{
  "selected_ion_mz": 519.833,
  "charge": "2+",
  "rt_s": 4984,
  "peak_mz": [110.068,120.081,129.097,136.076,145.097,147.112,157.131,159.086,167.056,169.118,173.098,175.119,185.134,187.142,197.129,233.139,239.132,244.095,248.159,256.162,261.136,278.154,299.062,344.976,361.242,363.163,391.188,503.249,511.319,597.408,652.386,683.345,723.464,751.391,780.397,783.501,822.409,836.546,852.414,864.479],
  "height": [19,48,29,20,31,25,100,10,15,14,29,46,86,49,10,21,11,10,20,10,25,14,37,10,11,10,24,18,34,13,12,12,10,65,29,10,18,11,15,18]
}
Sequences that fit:
1. RVWPLVIR [90%]
Formula: C50H83N15O9; Theoretical neutral mass: 1037.6498 Da; Cleavages seen: 4 of 7; Order not fixed by the main ion series: R1-V2, P4-L5, V6-I7
Annotation:
  175.119 y1+
  511.319 prec-NH3++
  597.408 y5+
  652.386 b5+
  783.501 y6+

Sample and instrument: Species: Gallus gallus. Experimental condition: strain: specific-pathogen-free White Leghorn; material: spleen; time: 4 days post-infection. Protein cleavage by trypsin. Run on Q Exactive.